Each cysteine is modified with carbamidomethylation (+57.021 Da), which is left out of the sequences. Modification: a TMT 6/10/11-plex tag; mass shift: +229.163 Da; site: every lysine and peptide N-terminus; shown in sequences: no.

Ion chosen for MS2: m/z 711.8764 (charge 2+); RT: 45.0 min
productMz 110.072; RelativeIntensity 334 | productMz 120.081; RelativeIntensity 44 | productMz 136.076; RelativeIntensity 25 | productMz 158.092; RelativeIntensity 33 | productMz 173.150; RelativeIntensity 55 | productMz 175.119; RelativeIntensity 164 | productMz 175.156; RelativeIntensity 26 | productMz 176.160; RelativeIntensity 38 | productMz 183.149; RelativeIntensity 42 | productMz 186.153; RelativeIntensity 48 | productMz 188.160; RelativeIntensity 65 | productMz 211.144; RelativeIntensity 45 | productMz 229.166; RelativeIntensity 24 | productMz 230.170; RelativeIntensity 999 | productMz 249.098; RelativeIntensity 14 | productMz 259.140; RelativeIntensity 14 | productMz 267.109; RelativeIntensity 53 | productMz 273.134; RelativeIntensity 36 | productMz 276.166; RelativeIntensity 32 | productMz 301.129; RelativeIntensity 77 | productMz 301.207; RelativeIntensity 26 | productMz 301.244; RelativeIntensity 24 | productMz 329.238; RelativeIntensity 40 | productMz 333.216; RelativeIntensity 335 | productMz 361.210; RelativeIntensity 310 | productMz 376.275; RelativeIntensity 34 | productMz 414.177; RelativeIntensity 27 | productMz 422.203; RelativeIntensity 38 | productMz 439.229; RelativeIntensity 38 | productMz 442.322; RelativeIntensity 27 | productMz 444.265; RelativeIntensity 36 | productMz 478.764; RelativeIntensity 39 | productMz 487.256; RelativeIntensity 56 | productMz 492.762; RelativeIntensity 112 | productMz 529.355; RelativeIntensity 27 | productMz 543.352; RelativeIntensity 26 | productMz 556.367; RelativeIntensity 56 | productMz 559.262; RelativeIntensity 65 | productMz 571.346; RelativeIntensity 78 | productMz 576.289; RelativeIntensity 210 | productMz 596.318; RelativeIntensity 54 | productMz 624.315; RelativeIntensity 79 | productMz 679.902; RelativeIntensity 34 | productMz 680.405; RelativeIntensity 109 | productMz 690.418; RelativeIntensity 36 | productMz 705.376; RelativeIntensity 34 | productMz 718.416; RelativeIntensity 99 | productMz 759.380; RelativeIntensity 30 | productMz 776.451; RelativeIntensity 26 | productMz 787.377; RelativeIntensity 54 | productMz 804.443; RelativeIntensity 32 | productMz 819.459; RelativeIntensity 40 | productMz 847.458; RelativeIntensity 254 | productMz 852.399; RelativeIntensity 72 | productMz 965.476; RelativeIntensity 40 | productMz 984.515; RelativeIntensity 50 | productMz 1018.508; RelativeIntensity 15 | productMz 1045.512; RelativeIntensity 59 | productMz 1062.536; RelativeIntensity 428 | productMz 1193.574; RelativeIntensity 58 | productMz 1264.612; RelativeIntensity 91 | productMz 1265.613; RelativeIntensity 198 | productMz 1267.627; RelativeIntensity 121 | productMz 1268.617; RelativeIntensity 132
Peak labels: 175.119 [y1 +R]; 276.166 [y2 +T]; 439.229 [y3 +Y]; 576.289 [y4 +H]; 852.399 [y6 +FE]; 965.476 [y7 +L]; 1062.536 [y8 +P]; 361.210 [b1 +M]; 571.346 [b3 +PL]; 718.416 [b4 +F]; 847.458 [b5 +E]; 984.515 [b6 +H]; 492.762 [b6²⁺]; 158.092 [y1-NH3]; 259.140 [y2-NH3]; 422.203 [y3-NH3]; 559.262 [y4-NH3]; 1045.512 [y8-NH3]; 333.216 [a1]; 543.352 [a3]; 690.418 [a4]; 819.459 [a5]; 183.149 [PL-CO internal]; 211.144 [PL internal]; 249.098 [EH-H2O internal]; 267.109 [EH internal]; 273.134 [HY-CO internal]; 301.129 [HY internal]; 414.177 [FEH internal]; 487.256 [PLFE internal]; 624.315 [PLFEH internal]; 787.377 [PLFEHY internal]; 110.072 [immonium H]; 120.081 [immonium F]; 136.076 [immonium Y]; 230.170 [tag ion]
Proposed sequence: MPLFEHYTR (prob. 99%)
Chemical formula: C63[13C]4H100N15[15N]O16S
Matched intensity: 75%
Backbone bonds with an ion: 8 of 8
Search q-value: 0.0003
Neutral mass: 1421.738 Da
Residues the ladder does not order: none

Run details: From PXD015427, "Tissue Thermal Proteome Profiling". The specimen is from Rattus norvegicus. The peptides result from digestion with trypsin. Setup: Q Exactive, HCD.